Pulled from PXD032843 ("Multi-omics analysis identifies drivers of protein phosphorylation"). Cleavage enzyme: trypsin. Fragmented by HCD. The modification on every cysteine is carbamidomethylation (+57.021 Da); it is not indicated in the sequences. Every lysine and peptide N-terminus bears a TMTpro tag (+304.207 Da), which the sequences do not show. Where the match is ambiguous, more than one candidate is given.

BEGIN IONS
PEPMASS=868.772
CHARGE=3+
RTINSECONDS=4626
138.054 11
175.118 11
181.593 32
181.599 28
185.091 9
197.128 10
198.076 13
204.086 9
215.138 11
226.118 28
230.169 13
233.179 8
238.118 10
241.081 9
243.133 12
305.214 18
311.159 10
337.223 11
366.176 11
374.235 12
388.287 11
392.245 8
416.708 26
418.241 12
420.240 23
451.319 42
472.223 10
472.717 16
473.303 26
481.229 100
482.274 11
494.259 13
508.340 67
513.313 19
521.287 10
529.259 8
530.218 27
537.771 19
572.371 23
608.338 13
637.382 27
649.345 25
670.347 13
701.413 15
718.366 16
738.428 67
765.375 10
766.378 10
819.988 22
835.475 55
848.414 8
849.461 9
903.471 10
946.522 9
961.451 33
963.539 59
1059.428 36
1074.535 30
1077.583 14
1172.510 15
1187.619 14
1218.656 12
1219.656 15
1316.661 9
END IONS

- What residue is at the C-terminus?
  K, lysine.

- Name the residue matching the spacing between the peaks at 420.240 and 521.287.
  For a gap of 101.047, the match is threonine (T), with residue mass 101.048.

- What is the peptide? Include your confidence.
  DTQS(+79.97)NELIEINPQTEGK
Confidence: 99%

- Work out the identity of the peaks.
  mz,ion
215.138,int. EL-CO
226.118,int. PQ
243.133,int. EL
305.214,cleaved tag
392.245,a1
420.240,b1
451.319,y1
482.274,y6^2
508.340,y2
521.287,b2
637.382,y3
649.345,b3
718.366,b4-H3PO4
738.428,y4
849.461,y5-NH3
946.522,y6-NH3
961.451,b6-H3PO4
963.539,y6
1059.428,b6
1074.535,b7-H3PO4
1077.583,y7
1172.510,b7
1187.619,b8-H3PO4
1316.661,b9-H3PO4

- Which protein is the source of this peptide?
  Collagen alpha-1(XVI) chain (Col16a1, Q8BLX7), residues 257 to 273.

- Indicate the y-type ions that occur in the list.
  y1, y2, y3, y4, y6 and y7.